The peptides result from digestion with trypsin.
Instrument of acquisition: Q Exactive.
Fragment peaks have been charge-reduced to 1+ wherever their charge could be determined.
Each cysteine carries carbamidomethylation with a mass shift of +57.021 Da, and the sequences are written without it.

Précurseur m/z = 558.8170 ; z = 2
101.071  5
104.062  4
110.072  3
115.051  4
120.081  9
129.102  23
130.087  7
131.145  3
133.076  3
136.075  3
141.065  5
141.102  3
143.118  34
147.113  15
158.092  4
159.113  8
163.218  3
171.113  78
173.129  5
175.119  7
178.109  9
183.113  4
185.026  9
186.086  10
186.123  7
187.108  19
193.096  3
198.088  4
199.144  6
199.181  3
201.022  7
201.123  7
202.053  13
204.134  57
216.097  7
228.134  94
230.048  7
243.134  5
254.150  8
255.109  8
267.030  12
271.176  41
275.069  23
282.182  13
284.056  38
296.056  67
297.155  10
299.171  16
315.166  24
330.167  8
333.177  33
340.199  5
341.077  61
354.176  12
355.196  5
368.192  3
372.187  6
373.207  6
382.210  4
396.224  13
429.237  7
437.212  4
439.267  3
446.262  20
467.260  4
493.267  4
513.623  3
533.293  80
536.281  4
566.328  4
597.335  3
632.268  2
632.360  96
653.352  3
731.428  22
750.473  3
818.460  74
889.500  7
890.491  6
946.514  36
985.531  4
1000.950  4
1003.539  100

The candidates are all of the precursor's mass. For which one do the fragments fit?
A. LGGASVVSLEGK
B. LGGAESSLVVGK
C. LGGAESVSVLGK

A = LGGASVVSLEGK.

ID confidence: 99%
Matched peaks: y11+ (1003.539), y6+ (632.360), b3+ (228.134), y5+ (533.293), b2+ (171.113), y8+ (818.460), y2+ (204.134), a4+ (271.176), y10+ (946.514), a2+ (143.118), y3+ (333.177), y3-H2O+ (315.166), y1-H2O+ (129.102), y7+ (731.428), y4+ (446.262), y2-NH3+ (187.108), b4+ (299.171), y1+ (147.113), internal GGA (186.086), internal SLE (330.167), internal GAS (216.097), y4-NH3+ (429.237), y2-H2O+ (186.123), y1-NH3+ (130.087), y9+ (889.500), internal SL (201.123), internal SVVS (373.207), internal VV (199.144), internal SL-CO (173.129), internal LE (243.134), b7-H2O+ (566.328), internal SL-H2O (183.113), b6-H2O+ (467.260), y11-H2O+ (985.531), internal GAS-H2O (198.088), internal GG (115.051), y11-H2O++ (493.267), b5-H2O+ (368.192)